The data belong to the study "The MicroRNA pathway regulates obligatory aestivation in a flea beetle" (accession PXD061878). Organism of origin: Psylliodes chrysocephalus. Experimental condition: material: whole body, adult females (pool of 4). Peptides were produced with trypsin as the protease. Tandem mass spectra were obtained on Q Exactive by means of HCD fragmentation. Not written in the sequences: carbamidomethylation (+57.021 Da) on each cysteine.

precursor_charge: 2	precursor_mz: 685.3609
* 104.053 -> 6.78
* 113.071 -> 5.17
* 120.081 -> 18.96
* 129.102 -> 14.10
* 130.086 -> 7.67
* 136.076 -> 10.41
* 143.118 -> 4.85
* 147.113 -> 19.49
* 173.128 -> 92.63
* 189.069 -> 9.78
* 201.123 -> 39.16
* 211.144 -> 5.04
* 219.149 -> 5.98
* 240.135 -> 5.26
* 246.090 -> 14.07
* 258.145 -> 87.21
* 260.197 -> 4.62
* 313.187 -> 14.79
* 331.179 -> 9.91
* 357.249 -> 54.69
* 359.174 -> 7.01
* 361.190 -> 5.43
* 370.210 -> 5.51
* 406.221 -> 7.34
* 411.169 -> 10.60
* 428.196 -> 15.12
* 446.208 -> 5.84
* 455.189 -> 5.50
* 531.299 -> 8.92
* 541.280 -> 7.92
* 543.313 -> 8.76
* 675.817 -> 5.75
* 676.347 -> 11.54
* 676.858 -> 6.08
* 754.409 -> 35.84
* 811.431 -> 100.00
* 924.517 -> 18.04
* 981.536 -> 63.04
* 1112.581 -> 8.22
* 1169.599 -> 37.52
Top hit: SLGMGLGPNGEPLK
How sure: firm, 99%
Molecular formula: C59H100N16O19S
Monoisotopic mass: 1368.7071 Da
Precursor mass error: +0.1 ppm
Share of listed intensity explained: 84%
Bond coverage: 10 of 13
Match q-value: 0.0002
Protein match: RRM domain-containing protein (PSYICH_LOCUS10482, A0A9P0D3M1)
Order not fixed by the main ion series: S1-L2, P8-N9, G10-E11
Annotated peaks: 147.113 = y1+ +K, 260.197 = y2+ +L, 357.249 = y3+ +P, 543.313 = y5+ +GE, 754.409 = y7+ +PN, 811.431 = y8+ +G, 406.221 = y8++, 924.517 = y9+ +L, 981.536 = y10+ +G, 1112.581 = y11+ +M, 1169.599 = y12+ +G, 201.123 = b2+ +SL, 258.145 = b3+ +G, 446.208 = b5+ +MG, 129.102 = y1-H2O+, 130.086 = y1-NH3+, 240.135 = b3-H2O+, 428.196 = b5-H2O+, 541.280 = b6-H2O+, 173.128 = a2+, 189.069 = int. GM, 211.144 = int. PL, 246.090 = int. GMG, 359.174 = int. LGMG, 104.053 = immonium M